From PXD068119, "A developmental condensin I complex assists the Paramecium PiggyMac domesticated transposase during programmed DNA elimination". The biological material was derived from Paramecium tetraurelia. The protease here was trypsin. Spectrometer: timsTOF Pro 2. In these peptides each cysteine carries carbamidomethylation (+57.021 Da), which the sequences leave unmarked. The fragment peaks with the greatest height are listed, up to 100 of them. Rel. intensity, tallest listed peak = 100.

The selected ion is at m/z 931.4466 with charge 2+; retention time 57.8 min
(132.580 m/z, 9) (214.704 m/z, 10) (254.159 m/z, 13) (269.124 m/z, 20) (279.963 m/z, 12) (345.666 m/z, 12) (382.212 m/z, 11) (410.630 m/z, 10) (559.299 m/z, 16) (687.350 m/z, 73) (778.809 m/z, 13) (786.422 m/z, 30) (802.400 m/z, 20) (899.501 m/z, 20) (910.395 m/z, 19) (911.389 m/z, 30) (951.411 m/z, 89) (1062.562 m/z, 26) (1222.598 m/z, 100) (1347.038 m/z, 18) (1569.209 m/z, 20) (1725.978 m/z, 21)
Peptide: EEPGNICYIVGGNNIGR
Confidence: 90%
Competing matches: none found
Modified residues: only the fixed ones
Mass error: -0.1 ppm
Backbone bonds with an ion: 6 of 16
Protein match: 40S ribosomal protein S4 (GSPATT00035292001, A0C5U6)
Protein positions: 169-185
Species: Paramecium tetraurelia
Measured neutral mass: 1860.879 Da
Residues the ladder does not order: P3-I6, G11-R17
Peak identities: 687.350 y7+, 786.422 y8+, 899.501 y9+, 1062.562 y10+, 1222.598 y11+, 802.400 y15++, 269.124 int PGN